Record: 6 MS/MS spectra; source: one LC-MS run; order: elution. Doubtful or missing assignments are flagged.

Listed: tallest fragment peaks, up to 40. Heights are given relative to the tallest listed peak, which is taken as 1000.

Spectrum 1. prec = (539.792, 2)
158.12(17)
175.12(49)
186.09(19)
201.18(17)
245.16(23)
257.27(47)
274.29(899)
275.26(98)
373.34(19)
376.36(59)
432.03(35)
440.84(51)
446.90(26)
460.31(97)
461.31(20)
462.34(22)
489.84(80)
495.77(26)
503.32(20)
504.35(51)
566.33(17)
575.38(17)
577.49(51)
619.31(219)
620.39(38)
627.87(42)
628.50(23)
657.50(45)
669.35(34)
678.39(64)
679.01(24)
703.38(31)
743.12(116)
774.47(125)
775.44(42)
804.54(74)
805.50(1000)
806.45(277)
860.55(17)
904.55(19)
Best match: [iTRAQ8plex]-AQDADVR 75%
Annotated peaks:
175.12: y1+
257.27: y2-NH3+
274.29: y2+
376.36: b1+
460.31: y4+
461.31: y4+ isotope
504.35: b2+
619.31: b3+
620.39: b3+ isotope
703.38: y6+
805.50: b5+
806.45: b5+ isotope
904.55: b6+

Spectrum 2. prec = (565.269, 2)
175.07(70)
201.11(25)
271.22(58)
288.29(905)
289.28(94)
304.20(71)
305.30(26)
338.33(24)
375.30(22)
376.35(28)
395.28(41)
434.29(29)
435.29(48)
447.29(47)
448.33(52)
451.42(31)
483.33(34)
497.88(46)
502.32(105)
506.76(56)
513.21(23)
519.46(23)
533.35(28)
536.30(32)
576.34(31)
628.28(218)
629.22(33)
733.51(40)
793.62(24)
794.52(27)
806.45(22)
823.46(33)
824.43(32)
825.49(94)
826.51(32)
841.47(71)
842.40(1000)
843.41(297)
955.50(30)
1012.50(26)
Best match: not identified

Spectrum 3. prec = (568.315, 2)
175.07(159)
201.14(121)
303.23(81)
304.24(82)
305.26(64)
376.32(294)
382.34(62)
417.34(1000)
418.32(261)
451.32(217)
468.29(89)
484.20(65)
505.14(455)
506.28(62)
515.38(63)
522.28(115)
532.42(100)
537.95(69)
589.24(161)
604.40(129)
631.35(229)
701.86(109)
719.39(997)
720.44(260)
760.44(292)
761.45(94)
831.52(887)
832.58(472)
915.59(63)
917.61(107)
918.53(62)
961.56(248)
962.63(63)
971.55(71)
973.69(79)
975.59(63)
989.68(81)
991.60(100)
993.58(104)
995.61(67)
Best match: [iTRAQ8plex]-AEVDLER 90%
Annotated peaks:
175.07: y1+
304.24: y2+
376.32: b1+
417.34: y3+
418.32: y3+ isotope
505.14: b2+
506.28: b2+ isotope
515.38: y4-NH3+
532.42: y4+
604.40: b3+
631.35: y5+
719.39: b4+
720.44: b4+ isotope
760.44: y6+
761.45: y6+ isotope
961.56: b6+
962.63: b6+ isotope

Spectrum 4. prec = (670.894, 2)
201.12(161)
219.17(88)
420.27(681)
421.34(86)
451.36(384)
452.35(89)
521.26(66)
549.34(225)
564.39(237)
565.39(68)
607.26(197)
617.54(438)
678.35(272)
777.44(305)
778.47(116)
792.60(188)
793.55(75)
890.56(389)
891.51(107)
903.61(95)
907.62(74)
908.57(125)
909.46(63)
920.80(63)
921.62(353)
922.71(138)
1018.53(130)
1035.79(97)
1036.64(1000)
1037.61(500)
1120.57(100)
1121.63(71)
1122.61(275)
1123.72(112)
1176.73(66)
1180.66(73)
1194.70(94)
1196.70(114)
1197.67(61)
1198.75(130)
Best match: no reliable match

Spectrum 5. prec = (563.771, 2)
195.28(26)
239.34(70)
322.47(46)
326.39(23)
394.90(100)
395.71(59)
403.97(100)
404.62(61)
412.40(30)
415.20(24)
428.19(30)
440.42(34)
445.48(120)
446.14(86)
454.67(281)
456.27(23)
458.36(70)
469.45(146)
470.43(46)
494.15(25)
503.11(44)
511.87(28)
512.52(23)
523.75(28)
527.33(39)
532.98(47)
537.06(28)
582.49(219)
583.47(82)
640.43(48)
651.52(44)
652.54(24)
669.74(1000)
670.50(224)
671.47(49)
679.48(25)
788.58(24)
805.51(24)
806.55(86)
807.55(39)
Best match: no reliable match

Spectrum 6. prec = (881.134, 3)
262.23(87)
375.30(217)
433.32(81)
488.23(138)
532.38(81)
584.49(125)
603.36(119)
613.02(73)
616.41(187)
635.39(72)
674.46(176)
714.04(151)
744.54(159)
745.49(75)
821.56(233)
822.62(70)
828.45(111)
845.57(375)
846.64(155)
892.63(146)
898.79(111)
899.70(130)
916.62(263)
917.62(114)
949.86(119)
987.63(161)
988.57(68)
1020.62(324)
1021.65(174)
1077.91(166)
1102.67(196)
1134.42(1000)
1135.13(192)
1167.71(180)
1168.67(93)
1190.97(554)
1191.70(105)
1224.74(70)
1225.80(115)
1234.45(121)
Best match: no peptide assigned

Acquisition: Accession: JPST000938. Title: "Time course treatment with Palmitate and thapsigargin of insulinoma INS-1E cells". The sample originates from Rattus rattus. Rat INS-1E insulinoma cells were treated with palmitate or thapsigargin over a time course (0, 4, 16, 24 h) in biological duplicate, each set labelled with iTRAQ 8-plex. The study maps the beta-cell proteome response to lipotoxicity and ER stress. The sample: material: INS-1E insulinoma cells; strain: INS-1E. Peptides were generated by digestion with trypsin. How were the spectra acquired? On LTQ Orbitrap Velos, using CID. Low-resolution MS/MS; allow 0.5 m/z on fragment masses.